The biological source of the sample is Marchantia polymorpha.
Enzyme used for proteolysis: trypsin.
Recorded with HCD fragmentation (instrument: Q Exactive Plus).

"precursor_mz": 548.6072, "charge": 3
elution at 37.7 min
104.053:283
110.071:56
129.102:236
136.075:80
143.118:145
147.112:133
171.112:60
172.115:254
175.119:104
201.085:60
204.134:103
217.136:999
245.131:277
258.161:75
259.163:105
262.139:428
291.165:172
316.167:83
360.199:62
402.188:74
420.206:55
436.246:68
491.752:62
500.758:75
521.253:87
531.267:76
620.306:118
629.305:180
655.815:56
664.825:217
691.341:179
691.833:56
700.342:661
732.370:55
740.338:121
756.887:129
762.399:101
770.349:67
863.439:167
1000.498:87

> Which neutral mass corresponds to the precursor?
Neutral mass: 1642.800 Da; formula: (m/z − 1.00728) × 3.

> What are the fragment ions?
147.112: y1 +K | 204.134: y2 +G | 291.165: y3 +S | 420.206: y4 +E | 521.253: y5 +T | 762.399: y8 +AAV | 863.439: y9 +T | 1000.498: y10 +H | 500.758: y10²⁺ | 629.305: y13²⁺ +GAE | 664.825: y14²⁺ +A | 700.342: y15²⁺ +A | 756.887: y16²⁺ +L | 245.131: b2 +ML | 316.167: b3 +A | 129.102: y1-H2O | 491.752: y10-H2O²⁺ | 620.306: y13-H2O²⁺ | 655.815: y14-H2O²⁺ | 691.341: y15-H2O²⁺ | 691.833: y15-NH3²⁺ | 740.338: b16-H2O²⁺ | 217.136: a2 | 143.118: int(AV-CO) | 171.112: int(AV) | 201.085: int(AE) | 104.053: immonium M | 110.071: immonium H

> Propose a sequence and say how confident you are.
MLAAGAEHTAAVTESGK 99%